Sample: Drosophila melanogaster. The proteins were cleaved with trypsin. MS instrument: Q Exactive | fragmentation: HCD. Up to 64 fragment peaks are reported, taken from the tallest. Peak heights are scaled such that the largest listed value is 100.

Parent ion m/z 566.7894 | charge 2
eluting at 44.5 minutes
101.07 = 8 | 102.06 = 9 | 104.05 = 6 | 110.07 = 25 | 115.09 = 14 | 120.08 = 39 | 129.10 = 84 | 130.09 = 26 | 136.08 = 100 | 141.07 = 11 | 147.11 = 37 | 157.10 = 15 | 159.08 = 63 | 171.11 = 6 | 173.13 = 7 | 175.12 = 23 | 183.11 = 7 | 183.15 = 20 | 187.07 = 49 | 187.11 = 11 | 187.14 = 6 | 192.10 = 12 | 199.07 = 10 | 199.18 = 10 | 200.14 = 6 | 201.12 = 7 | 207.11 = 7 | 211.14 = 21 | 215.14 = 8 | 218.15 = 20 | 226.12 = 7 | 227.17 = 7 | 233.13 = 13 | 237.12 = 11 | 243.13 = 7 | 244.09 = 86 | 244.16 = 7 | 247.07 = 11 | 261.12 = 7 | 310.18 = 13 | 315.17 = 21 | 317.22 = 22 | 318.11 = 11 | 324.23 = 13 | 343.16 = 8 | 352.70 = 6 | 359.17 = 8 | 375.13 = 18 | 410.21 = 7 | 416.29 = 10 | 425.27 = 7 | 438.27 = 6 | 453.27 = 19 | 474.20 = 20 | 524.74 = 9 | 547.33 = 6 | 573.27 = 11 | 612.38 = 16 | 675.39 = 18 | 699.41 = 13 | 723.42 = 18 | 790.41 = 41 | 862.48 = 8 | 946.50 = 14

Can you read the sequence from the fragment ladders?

The uncharged mass of the precursor at m/z 566.7894 (2+) is 1131.564 Da.

We read the y series from the C-terminus, starting from water plus a proton (19.018):
y1 147.11: +128.09 = K
y2 218.15: +71.04 = A
y3 317.22: +99.07 = V
y4 416.29: +99.07 = V
y5 547.33: +131.04 = M
y? 675.39: +128.06 = possibly Q, or A + G
y? 790.41: +115.02 = D
y? 946.50: +156.09 = possibly R, or G + V
Gap between the last y ion and the whole peptide (MH+): 186.07 = possibly W, or A + D, or E + G

b ladder as read from the N-terminus, with a proton (1.007) as the base:
b? 187.07: +186.06 = possibly W, or A + D, or E + G
b? 244.09: +57.02 = G
b? 343.16: +99.07 = V

Together the steps give (186.06 Da)GVD(128.06 Da)MVVAK, with each open stretch written as its mass.

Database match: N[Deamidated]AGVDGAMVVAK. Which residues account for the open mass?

Gap 186.06 -> N[Deamidated]A (186.064)
Gap 128.06 -> GA (128.059)
Its calculated mass is 1131.559 Da, and the precursor gives 1131.564.

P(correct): 98%
Matched peaks: 147.11 -> y1 | 218.15 -> y2 | 317.22 -> y3 | 416.29 -> y4 | 547.33 -> y5 | 675.39 -> y7 | 790.41 -> y8 | 946.50 -> y10 | 187.07 -> b2 | 244.09 -> b3 | 343.16 -> b4 | 129.10 -> y1-H2O | 130.09 -> y1-NH3 | 200.14 -> y2-H2O | 201.12 -> y2-NH3 | 159.08 -> a2 | 315.17 -> a4 | 359.17 -> int. GAMV | 375.13 -> int. DGAM | 104.05 -> immonium M